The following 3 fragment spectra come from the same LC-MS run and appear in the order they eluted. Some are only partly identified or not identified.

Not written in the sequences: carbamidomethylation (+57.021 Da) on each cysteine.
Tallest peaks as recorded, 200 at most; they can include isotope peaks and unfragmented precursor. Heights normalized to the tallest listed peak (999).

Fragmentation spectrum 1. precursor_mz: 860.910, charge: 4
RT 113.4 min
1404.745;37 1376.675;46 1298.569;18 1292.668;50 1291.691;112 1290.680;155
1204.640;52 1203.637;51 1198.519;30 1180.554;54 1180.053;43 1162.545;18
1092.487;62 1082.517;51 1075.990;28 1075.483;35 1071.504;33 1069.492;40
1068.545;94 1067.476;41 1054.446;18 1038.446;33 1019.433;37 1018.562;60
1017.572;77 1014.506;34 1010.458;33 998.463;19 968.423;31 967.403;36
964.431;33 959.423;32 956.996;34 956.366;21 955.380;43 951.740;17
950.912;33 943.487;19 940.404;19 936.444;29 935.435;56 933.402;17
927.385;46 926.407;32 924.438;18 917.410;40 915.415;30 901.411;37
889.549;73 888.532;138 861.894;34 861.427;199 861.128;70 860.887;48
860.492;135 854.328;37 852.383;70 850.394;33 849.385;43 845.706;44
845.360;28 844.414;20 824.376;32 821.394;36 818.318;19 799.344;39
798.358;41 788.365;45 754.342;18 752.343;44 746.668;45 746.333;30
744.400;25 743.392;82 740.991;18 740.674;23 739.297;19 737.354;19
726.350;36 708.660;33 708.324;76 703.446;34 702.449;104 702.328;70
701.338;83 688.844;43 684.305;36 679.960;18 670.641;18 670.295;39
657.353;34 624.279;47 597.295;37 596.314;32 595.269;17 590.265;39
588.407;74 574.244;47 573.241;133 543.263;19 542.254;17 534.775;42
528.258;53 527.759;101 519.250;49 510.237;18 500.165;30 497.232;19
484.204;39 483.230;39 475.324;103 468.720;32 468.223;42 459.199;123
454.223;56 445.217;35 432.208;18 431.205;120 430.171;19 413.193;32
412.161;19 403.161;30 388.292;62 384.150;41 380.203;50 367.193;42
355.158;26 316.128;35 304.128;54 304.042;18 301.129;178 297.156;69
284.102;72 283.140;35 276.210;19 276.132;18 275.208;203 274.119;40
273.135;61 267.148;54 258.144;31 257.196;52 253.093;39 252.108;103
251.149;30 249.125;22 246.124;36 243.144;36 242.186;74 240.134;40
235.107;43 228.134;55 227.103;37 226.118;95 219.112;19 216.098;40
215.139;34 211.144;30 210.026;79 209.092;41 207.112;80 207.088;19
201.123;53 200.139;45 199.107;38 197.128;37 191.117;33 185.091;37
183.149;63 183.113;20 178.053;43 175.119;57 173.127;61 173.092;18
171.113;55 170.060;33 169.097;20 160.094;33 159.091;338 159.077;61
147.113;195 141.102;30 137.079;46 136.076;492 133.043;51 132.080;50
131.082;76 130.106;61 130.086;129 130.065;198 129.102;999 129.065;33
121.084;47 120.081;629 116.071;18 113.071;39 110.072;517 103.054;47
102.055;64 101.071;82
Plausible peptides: {"GTYHNKSFFTDDDKQ(deam)DHLSWEWNLSIKK": "90%", "GTYHNKSFFTDDDKQDHLSWEWNLSIKK as its M+1 isotope": "5%"}
The 1 Da shift has two readings: isotope or deamidation.
Assigned peaks (best match): 129.102 = y1-H2O | 120.081 = imm(F) | 110.072 = imm(H) | 136.076 = imm(Y) | 159.091 = imm(W) | 275.208 = y2 | 147.113 = y1 | 301.129 = internal YH | 1290.680 = y10 | 888.532 = y7 | 573.241 = b5 | 130.086 = y1-NH3 | 459.199 = b4 | 431.205 = a4 | 1291.691 = y10 13C | 702.449 = y6 | 475.324 = y4 | 252.108 = internal HN | 701.338 = b6 | 207.112 = internal SF-CO | 1017.572 = y8 | 131.082 = a2 | 242.186 = internal IK | 588.407 = y5 | 102.055 = imm(E) | 388.292 = y3 | 159.077 = b2 | 173.127 = internal LS-CO | 273.135 = internal YH-CO | 130.106 = y1-H2O 13C | 935.435 = b8 | 228.134 = internal NL | 304.128 = b3-H2O | 1180.554 = y19++ 13C | 201.123 = internal LS | 257.196 = y2-H2O | 1082.517 = b9 | 380.203 = internal HNK | 121.084 = imm(F) 13C | 574.244 = b5 13C | 137.079 = imm(Y) 13C | 200.139 = internal NL-CO | 788.365 = b7 | 746.668 = b19+++ | 1180.053 = y19++ | 235.107 = internal SF | 468.223 = b8++ | 274.119 = internal SW | 253.093 = internal DH | 1019.433 = b17++ | 246.124 = internal SW-CO | 821.394 = y26++++ | 243.144 = internal NK | 684.305 = b6-NH3 | 316.128 = internal WE | 956.996 = y15++ | 1014.506 = y16++ | 703.446 = y6 13C | 950.912 = b16++ | 160.094 = imm(W) 13C | 468.720 = b8++ 13C | 258.144 = internal KQ(deam) | 403.161 = internal SWE | 251.149 = internal HL | 936.444 = b8 13C | 249.125 = internal FT | 183.113 = internal LS-H2O | 430.171 = internal EWN | 276.210 = y2 13C | 412.161 = internal EWN-H2O | 1298.569 = b11 | 432.208 = a4 13C | 679.960 = b17+++ | 951.740 = b23+++

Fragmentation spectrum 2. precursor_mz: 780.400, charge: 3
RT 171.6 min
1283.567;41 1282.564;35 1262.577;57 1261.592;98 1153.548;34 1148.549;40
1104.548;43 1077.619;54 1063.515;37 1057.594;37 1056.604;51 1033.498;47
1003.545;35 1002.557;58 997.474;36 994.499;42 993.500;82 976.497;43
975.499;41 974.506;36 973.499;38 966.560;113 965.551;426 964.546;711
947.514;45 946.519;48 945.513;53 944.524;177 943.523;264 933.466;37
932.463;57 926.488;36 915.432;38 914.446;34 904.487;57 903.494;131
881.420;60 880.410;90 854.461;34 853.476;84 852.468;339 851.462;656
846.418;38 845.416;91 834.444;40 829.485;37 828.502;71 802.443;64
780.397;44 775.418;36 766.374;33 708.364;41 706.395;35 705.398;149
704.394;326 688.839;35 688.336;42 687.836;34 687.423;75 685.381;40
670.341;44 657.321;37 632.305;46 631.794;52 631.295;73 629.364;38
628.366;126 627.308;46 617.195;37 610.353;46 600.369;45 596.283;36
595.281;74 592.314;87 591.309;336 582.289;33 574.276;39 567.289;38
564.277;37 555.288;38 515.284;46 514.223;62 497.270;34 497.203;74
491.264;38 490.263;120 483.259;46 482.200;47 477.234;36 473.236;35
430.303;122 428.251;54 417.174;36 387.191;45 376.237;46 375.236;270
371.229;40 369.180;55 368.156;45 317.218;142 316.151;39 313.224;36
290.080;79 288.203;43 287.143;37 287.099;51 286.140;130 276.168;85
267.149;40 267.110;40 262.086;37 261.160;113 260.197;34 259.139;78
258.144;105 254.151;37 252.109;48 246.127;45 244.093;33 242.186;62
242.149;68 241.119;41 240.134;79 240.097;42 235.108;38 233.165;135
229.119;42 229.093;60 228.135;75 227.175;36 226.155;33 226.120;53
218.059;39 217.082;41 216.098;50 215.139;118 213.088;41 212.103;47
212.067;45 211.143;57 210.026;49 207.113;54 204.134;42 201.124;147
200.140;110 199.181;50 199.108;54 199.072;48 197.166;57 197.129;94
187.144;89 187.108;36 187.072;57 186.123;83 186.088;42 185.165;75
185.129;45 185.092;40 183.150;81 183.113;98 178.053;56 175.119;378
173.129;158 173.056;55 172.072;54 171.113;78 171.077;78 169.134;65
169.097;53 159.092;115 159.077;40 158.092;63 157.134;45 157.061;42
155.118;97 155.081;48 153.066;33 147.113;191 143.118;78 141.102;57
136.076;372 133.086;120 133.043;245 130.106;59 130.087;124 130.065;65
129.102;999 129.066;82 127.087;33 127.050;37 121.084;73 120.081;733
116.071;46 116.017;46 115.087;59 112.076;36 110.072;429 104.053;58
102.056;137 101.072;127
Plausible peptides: {"KIADSIGCSTNN(deam)ILFLTDVTR": "50%", "KIADSIGCSTN(deam)NILFLTDVTR": "40%", "KIADSIGCSTNNILFLTDVTR as its M+1 isotope": "10%"}
Assigned peaks (best match): 120.081 = imm(F) | 964.546 = y8 | 851.462 = y7 | 965.551 = y8 13C | 175.119 = y1 | 852.468 = y7 13C | 591.309 = y5 | 704.394 = y6 | 375.236 = y3 | 133.043 = imm(C(cam)) | 705.398 = y6 13C | 628.366 = b6 | 490.263 = y4 | 966.560 = y8 13C2 | 258.144 = b5++ | 845.416 = b8 | 592.314 = y5 13C | 276.168 = y2 | 853.476 = y7 13C2 | 259.139 = y2-NH3 | 121.084 = imm(F) 13C | 158.092 = y1-NH3 | 242.186 = b2 | 1262.577 = b12 | 932.463 = b9 | 428.251 = b4 | 1077.619 = y9 | 1033.498 = b10 | 515.284 = b5 | 610.353 = b6-H2O | 376.237 = y3 13C | 387.191 = internal IADS | 600.369 = a6 | 780.397 = p+++ | 688.336 = b13++ | 685.381 = b7 | 834.444 = y7-NH3 | 574.276 = b11++ | 316.151 = internal DSI | 491.264 = y4 13C | 846.418 = b8 13C | 915.432 = b9-NH3 | 629.364 = b6 13C | 933.466 = b9 13C | 477.234 = internal FLTD | 313.224 = b3 | 688.839 = b13++ 13C | 473.236 = y4-NH3 | 706.395 = y6 13C2 | 914.446 = b9-H2O | 497.270 = b5-H2O

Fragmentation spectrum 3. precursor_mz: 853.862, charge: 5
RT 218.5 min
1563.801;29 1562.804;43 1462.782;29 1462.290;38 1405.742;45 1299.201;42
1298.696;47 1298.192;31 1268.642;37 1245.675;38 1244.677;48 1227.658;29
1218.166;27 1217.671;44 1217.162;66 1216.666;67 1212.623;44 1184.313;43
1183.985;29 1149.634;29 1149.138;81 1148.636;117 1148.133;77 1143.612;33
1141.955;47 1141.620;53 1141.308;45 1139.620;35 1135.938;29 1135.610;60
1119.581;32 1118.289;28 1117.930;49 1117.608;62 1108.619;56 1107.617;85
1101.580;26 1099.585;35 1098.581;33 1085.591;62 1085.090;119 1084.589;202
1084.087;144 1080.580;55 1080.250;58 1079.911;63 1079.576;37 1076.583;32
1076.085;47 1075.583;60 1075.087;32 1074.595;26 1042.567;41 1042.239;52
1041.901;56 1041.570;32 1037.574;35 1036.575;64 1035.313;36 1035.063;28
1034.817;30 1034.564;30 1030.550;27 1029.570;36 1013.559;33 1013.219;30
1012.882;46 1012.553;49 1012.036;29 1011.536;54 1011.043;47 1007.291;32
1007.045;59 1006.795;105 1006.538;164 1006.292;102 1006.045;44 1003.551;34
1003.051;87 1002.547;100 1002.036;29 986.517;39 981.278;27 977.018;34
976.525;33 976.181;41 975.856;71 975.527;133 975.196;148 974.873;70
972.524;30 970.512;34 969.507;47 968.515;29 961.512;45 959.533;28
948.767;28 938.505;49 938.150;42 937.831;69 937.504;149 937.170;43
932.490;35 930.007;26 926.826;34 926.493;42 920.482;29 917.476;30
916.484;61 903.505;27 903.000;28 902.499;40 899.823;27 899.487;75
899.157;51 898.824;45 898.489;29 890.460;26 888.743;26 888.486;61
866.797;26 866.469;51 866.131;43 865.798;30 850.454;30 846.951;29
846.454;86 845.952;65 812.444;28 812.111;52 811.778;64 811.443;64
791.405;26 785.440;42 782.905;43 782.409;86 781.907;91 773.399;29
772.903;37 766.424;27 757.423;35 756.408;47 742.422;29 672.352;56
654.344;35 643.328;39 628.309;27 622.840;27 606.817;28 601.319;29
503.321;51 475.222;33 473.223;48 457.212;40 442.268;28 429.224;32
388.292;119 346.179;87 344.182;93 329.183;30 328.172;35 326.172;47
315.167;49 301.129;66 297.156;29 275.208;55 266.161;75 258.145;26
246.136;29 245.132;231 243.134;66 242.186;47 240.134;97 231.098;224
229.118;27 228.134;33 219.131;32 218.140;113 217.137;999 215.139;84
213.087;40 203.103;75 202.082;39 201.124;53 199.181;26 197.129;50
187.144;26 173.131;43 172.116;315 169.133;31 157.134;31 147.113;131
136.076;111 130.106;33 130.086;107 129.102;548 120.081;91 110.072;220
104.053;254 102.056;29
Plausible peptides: {"MLTELEKALNSIIDVYHKYSLIKGNFHAVYRDDLKK": "99%"}
Assigned peaks: 217.137 = a2 | 129.102 = y1-H2O | 104.053 = imm(M) | 245.132 = b2 | 231.098 = internal TE | 110.072 = imm(H) | 1084.589 = y18++ 13C | 937.504 = y7 | 1084.087 = y18++ | 147.113 = y1 | 1085.090 = y18++ 13C2 | 388.292 = y3 | 1148.636 = y19++ 13C | 218.140 = a2 13C | 136.076 = imm(Y) | 130.086 = y1-NH3 | 1002.547 = y17++ | 240.134 = internal EK-H2O | 344.182 = internal LTE | 120.081 = imm(F) | 781.907 = y13++ | 1003.051 = y17++ 13C | 346.179 = b3 | 782.409 = y13++ 13C | 846.454 = y14++ 13C | 1107.617 = y9 | 215.139 = internal LT | 1149.138 = y19++ 13C2 | 1148.133 = y19++ | 266.161 = internal HK | 203.103 = internal TE-CO | 974.873 = y24+++ | 1216.666 = y20++ | 301.129 = internal YH | 243.134 = internal EL | 1217.162 = y20++ 13C | 845.952 = y14++ | 811.443 = y20+++ | 811.778 = y20+++ 13C | 1036.575 = y8 | 1079.911 = y27+++ 13C | 1085.591 = y18++ 13C3 | 888.486 = a8 | 916.484 = b8 | 1075.583 = y18-NH3++ | 1080.250 = y27+++ 13C2 | 1108.619 = y9 13C | 1041.901 = y26+++ 13C | 275.208 = y2 | 1080.580 = y27+++ 13C3 | 201.124 = internal SI | 1042.239 = y26+++ 13C2 | 812.111 = y20+++ 13C2 | 503.321 = y4 | 866.469 = y21+++ 13C2 | 197.129 = internal LT-H2O | 938.505 = y7 13C | 315.167 = internal LNS | 1012.553 = y25+++ | 1244.677 = y10 | 473.223 = internal TELE | 242.186 = internal IK | 326.172 = internal LTE-H2O | 1298.696 = y21++ 13C | 1076.085 = y18-NH3++ 13C | 1012.882 = y25+++ 13C | 1212.623 = b11-H2O | 1217.671 = y20++ 13C2 | 937.170 = y23+++ | 1562.804 = y13 | 782.905 = y13++ 13C2 | 866.131 = y21+++ 13C | 1299.201 = y21++ 13C2 | 1042.567 = y26+++ 13C3 | 902.499 = y15++ | 213.087 = internal TE-H2O | 457.212 = b4-H2O | 202.082 = internal NS | 1245.675 = y10 13C | 1079.576 = y27+++ | 772.903 = y13-H2O++ | 1029.570 = b9 | 1037.574 = y8 13C | 1139.620 = y19-NH3++ | 328.172 = b3-H2O | 757.423 = y6-NH3 | 1003.551 = y17++ 13C2 | 130.106 = y1-H2O 13C | 1143.612 = b10 | 228.134 = internal LN | 475.222 = b4 | 1013.559 = y25+++ 13C3 | 429.224 = internal YHK | 1076.583 = y18-NH3++ 13C2 | 1041.570 = y26+++ | 1298.192 = y21++ | 850.454 = p-NH3^5 | 865.798 = y21+++ | 1013.219 = y25+++ 13C2 | 329.183 = internal EKA | 773.399 = y13-H2O++ 13C | 920.482 = y7-NH3 | 246.136 = b2 13C | 1149.634 = y19++ 13C3 | 297.156 = internal LNS-H2O | 601.319 = y5-NH3 | 102.056 = imm(E) | 1227.658 = y10-NH3 | 1563.801 = y13 13C | 846.951 = y14++ 13C2 | 812.444 = y20+++ 13C3 | 442.268 = internal LEKA | 606.817 = b11-H2O++ | 903.000 = y15++ 13C | 622.840 = y10++ | 903.505 = y15++ 13C2 | 229.118 = internal ID | 1218.166 = y20++ 13C3 | 187.144 = internal LT-CO | 866.797 = y21+++ 13C3 | 258.145 = internal EK

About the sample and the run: Sampled organism(s): Homo sapiens. Recorded for this sample: material: peripheral blood mononuclear cells; treatment: inflammatory stimulation; extract: cytoplasmic protein fraction; method: Q Exactive, shotgun LC-MS/MS. Digestion was done with trypsin. Acquired with HCD fragmentation.